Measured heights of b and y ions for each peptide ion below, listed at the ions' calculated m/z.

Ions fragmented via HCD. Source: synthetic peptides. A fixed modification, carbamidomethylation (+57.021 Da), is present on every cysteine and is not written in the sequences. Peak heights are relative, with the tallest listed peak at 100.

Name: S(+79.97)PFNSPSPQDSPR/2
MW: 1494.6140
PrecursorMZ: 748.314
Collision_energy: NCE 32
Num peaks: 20
175.119 3 y1
265.058 3 b2
272.172 8 y2
350.175 3 y6++
359.204 24 y3
412.127 16 b3
442.217 4 y8++
474.231 4 y4
485.733 2 y9++
526.170 2 b4
602.289 2 y5
613.202 3 b5
664.815 3 y12++
699.342 57 y6
786.374 8 y7
883.427 91 y8
970.459 49 y9
1022.398 2 b9
1084.502 100 y10
1231.570 7 y11

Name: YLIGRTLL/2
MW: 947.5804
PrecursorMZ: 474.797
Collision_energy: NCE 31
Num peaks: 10
132.102 1 y1
277.155 13 b2
336.724 2 y6++
502.335 1 y4
559.356 35 y5
603.361 2 b5
672.440 100 y6
704.409 1 b6
785.524 18 y7
817.493 2 b7

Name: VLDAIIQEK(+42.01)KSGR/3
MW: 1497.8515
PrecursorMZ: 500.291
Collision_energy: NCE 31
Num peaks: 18
175.119 5 y1
213.160 18 b2
232.140 3 y2
319.172 11 y3
328.187 7 b3
399.224 2 b4
437.741 10 y7++
447.267 7 y4
494.283 44 y8++
550.825 22 y9++
586.343 30 y10++
617.373 12 y5
643.857 100 y11++
700.399 33 y12++
746.416 22 y6
874.474 41 y7
987.558 31 y8
1100.642 3 y9

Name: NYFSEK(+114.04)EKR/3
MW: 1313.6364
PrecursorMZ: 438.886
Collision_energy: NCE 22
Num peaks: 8
175.119 1 y1
278.114 8 b2
303.214 3 y2
402.222 2 y5++
425.182 2 b3
445.738 24 y6++
519.272 100 y7++
600.804 18 y8++

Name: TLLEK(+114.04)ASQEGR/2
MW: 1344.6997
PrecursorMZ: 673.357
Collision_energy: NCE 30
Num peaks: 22
175.119 5 y1
215.139 76 b2
232.140 19 y2
328.223 20 b3
361.183 16 y3
445.228 24 y7++
457.266 10 b4
489.242 13 y4
509.749 19 y8++
557.791 4 b9++
566.291 93 y9++
576.274 61 y5
622.833 9 y10++
647.311 100 y6
699.404 13 b5
770.441 10 b6
857.473 3 b7
889.449 70 y7
985.531 2 b8
1018.491 76 y8
1114.574 5 b9
1131.575 68 y9

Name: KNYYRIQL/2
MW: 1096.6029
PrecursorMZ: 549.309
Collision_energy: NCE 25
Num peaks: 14
132.102 3 y1
243.145 8 b2
260.160 3 y2
406.208 5 b3
428.240 2 y6++
483.761 25 b7++
485.261 1 y7++
529.346 7 y4
569.272 1 b4
692.409 19 y5
725.373 3 b5
838.457 5 b6
855.472 45 y6
969.515 100 y7

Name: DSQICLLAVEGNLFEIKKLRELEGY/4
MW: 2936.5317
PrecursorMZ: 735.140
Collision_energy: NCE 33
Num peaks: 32
182.081 16 y1
203.066 26 b2
239.103 10 y2
331.125 48 b3
368.145 2 y3
444.209 30 b4
568.327 3 y9++
603.668 1 y15+++
604.240 31 b5
624.869 7 y10++
646.683 1 y16+++
679.705 2 y17+++
689.390 6 y11++
717.324 39 b6
762.925 24 y12++
766.373 13 y6
819.467 10 y13++
830.408 16 b7
876.488 13 y14++
879.457 18 y7
901.445 17 b8
904.999 89 y15++
969.520 100 y16++
1000.513 1 b9
1007.552 18 y8
1019.054 60 y17++
1054.573 76 y18++
1111.115 21 y19++
1135.647 14 y9
1167.657 8 y20++
1247.672 2 y21++
1248.731 4 y10

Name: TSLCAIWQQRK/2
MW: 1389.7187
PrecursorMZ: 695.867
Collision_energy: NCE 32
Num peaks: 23
147.113 3 y1
189.087 22 b2
302.171 9 b3
303.214 10 y2
373.209 4 y5++
429.751 3 y6++
431.272 15 y3
462.202 7 b4
465.269 4 y7++
533.239 13 b5
545.285 37 y8++
559.331 35 y4
601.827 39 y9++
645.343 17 y10++
646.323 5 b6
745.410 100 y5
832.402 2 b7
858.494 48 y6
929.532 57 y7
1089.562 52 y8
1202.646 11 y9
1244.620 2 b10
1289.678 1 y10

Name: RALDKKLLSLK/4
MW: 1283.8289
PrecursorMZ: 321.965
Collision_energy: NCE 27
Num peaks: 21
147.113 82 y1
174.118 10 y3++
228.146 100 b2
230.660 5 y4++
260.197 36 y2
275.848 5 b7+++
277.201 5 y7+++
313.543 7 b8+++
341.230 32 b3
347.229 91 y3
356.727 34 b6++
413.269 44 b7++
415.297 15 y7++
456.257 69 b4
460.313 23 y4
469.811 8 b8++
472.811 19 y8++
513.327 20 b9++
573.397 17 y5
584.352 25 b5
701.492 17 y6

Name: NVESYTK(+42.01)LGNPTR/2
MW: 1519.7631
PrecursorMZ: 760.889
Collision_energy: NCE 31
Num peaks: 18
175.119 6 y1
214.119 55 b2
276.167 1 y2
343.161 24 b3
373.219 40 y3
430.193 7 b4
464.764 4 y8++
487.262 18 y4
544.284 69 y5
593.257 1 b5
657.368 54 y6
694.304 1 b6
827.473 36 y7
864.410 2 b7
928.521 66 y8
1091.584 42 y9
1178.616 91 y10
1307.659 100 y11

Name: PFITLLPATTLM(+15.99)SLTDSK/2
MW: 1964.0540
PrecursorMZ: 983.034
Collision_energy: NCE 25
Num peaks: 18
234.145 2 y2
245.128 10 b2
358.213 13 b3
459.260 9 b4
572.344 28 b5
640.824 1 y12++
650.336 1 y6
685.428 41 b6
782.481 1 b7
797.371 2 y7
1011.503 2 y9
1112.550 2 y10
1183.588 2 y11
1280.640 100 y12
1393.724 18 y13
1506.808 4 y14
1607.856 6 y15
1720.940 2 y16

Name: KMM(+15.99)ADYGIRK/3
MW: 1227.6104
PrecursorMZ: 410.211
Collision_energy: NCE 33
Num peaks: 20
147.113 18 y1
204.093 4 b3++
208.653 2 y3++
237.163 8 y4++
260.143 4 b2
297.125 1 b5++
303.214 12 y2
318.695 24 y5++
376.208 3 y6++
407.178 10 b3
411.727 4 y7++
416.298 16 y3
473.319 100 y4
478.215 9 b4
485.245 4 y8++
550.765 3 y9++
593.242 21 b5
636.383 32 y5
751.410 11 y6
822.447 13 y7

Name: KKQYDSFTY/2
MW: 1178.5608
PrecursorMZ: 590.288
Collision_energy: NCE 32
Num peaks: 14
182.081 100 y1
257.197 15 b2
283.129 90 y2
375.693 3 b6++
385.256 11 b3
430.197 3 y3
449.227 7 b7++
499.751 8 b8++
548.319 10 b4
663.346 19 b5
750.378 19 b6
897.446 50 b7
998.494 26 b8
1051.473 2 y8